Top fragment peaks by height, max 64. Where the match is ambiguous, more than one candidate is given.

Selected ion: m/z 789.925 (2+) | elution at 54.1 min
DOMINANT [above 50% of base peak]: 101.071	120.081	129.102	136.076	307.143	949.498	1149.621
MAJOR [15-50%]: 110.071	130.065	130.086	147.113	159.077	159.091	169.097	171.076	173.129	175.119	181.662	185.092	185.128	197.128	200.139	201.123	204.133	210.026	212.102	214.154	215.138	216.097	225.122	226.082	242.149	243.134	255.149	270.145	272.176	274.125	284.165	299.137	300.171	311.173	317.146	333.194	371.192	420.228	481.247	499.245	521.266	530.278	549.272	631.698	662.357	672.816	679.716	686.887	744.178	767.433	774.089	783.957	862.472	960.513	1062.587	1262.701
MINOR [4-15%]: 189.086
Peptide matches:
* TSQLSISTVLELC(cam)K (99%)
Modifications: carbamidomethylation on C13 | Theoretical neutral mass: 1577.8335 Da | Source protein: Mitogen-activated protein kinase kinase kinase 1 (Map3k1, P53349) | Position in protein: 694-707 | Protein's organism: Mus musculus | Observed mass: 1577.835 Da | Residues whose order the peaks leave open: T1-S2, T8-V9
Labelled peaks:
147.113: y1
307.143: y2
420.228: y3
549.272: y4
662.357: y5
862.472: y7
949.498: y8
1062.587: y9
1149.621: y10
1262.701: y11
189.086: b2
317.146: b3
129.102: y1-H2O
130.086: y1-NH3
686.887: y12-H2O^2+
171.076: b2-H2O
299.137: b3-H2O
101.071: Q immonium

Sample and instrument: The specimen is from Mus musculus. The sample: material: keratinocytes; genotype: Cre-inducible TurboID-MAP3K1 transgenic. Proteins were subjected to digestion with trypsin. The spectra come from Orbitrap Eclipse, and fragmentation was by HCD.